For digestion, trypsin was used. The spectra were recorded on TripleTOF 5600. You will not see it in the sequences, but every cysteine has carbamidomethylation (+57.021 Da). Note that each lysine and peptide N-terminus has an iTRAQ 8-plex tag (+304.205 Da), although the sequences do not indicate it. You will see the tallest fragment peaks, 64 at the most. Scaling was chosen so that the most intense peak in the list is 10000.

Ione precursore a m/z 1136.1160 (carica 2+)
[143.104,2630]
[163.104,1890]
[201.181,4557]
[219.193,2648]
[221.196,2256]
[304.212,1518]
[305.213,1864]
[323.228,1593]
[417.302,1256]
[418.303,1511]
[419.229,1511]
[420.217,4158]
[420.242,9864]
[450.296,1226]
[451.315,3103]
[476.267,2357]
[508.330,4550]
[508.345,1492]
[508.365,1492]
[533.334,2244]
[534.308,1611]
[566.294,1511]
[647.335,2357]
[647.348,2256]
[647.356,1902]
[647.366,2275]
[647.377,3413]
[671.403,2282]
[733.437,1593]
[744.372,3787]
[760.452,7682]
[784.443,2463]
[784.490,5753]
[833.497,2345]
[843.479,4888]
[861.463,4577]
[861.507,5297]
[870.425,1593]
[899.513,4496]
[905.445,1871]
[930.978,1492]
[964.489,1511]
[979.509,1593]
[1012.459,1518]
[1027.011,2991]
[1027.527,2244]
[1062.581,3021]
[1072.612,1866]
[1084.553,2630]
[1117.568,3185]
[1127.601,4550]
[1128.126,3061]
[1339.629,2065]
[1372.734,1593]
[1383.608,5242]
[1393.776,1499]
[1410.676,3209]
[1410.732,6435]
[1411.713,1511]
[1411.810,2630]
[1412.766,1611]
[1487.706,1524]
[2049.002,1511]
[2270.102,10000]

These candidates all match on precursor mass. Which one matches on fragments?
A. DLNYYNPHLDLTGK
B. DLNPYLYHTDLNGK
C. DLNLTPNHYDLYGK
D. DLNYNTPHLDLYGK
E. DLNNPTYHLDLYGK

DLNLTPNHYDLYGK, candidate C. The b and y ions that match come to 4 for A, 4 for B, 14 for C, 9 for D and 9 for E.

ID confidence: near certain, 99%
Peak identities: b1+ = 420.242 | b4+ = 760.452 | y9+ = 1410.732 | y4+ = 784.490 | b5+ = 861.507 | b5-H2O+ = 843.479 | prec-NH3++ = 1127.601 | y5+ = 899.513 | b10++ = 744.372 | y1+ = 451.315 | y6+ = 1062.581 | y3+ = 671.403 | b3+ = 647.366 | b7+ = 1072.612 | whole tag = 305.213 | b9+ = 1372.734 | y2+ = 508.345